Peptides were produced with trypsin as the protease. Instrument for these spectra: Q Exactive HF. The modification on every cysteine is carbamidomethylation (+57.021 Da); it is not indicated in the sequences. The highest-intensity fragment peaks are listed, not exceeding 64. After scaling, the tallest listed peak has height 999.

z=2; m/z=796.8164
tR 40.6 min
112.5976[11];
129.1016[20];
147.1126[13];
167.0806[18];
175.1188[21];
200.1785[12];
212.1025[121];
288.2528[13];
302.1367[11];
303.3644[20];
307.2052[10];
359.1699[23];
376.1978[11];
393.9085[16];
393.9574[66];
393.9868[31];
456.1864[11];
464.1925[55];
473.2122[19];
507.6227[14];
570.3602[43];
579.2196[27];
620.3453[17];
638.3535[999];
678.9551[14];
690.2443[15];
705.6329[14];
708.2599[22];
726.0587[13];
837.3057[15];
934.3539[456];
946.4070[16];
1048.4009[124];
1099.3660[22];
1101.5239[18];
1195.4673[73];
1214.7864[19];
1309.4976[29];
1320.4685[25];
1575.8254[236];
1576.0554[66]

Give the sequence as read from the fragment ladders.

The precursor's neutral mass is 1591.618 Da, given m/z 796.8164 and charge 2+.

y-ion series, C-terminus onward, starting at 19.018 (water plus a proton):
y1 175.1188: +156.1010 = R
y3 464.1925: +289.0737 = possibly C(+57.02) + E
y4 579.2196: +115.0271 = D
y5 708.2599: +129.0403 = E
y6 837.3057: +129.0458 = E
y7 934.3539: +97.0482 = P
y8 1048.4009: +114.0470 = N
y9 1195.4673: +147.0664 = F
y10 1309.4976: +114.0303 = N
From the end of the y ladder to the whole peptide (MH+): 283.13 = possibly P + W

Combined: <gap 283.13>NFNPEED<gap 289.0737>R. These steps give only the mass of each gap.

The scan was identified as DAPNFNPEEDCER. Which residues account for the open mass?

DAP accounts for the 283.13 gap (calc. 283.117).
C(+57.02)E accounts for the 289.0737 gap (calc. 289.073).
Peptide mass: 1591.621 Da (calculated).

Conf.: 0.99
Ion assignments: 175.1188 (y1+), 359.1699 (int. PNF), 464.1925 (y3+), 473.2122 (int. PNFN), 579.2196 (y4+), 690.2443 (y5-H2O+), 708.2599 (y5+), 837.3057 (y6+), 934.3539 (y7+), 1048.4009 (y8+), 1195.4673 (y9+), 1309.4976 (y10+)